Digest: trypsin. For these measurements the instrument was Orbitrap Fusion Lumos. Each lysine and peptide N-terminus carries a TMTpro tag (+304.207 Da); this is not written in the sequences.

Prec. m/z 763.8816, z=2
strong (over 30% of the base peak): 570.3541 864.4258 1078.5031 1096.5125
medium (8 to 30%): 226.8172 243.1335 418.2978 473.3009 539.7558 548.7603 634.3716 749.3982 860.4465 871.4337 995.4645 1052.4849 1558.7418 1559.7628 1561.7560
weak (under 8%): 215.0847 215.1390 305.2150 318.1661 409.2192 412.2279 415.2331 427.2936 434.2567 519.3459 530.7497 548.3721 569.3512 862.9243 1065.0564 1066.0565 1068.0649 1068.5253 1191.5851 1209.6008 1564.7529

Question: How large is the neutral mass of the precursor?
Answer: Computed: 1525.749 Da. Method: (m/z − 1.00728) × 2.

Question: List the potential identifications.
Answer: LTDDDMTIIEG
Est. probability: 99%

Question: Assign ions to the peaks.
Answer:
318.1661  y3 +IEG
418.2978  b1 +L
519.3459  b2 +T
634.3716  b3 +D
749.3982  b4 +D
864.4258  b5 +D
995.4645  b6 +M
1096.5125  b7 +T
1209.6008  b8 +I
1078.5031  b7-H2O
1191.5851  b8-H2O
1068.5253  a7
215.1390  internal-TI
243.1335  internal-IE
305.2150  intact tag

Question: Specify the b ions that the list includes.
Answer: b1, b2, b3, b4, b5, b6, b7 and b8.

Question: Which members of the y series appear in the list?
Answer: y3.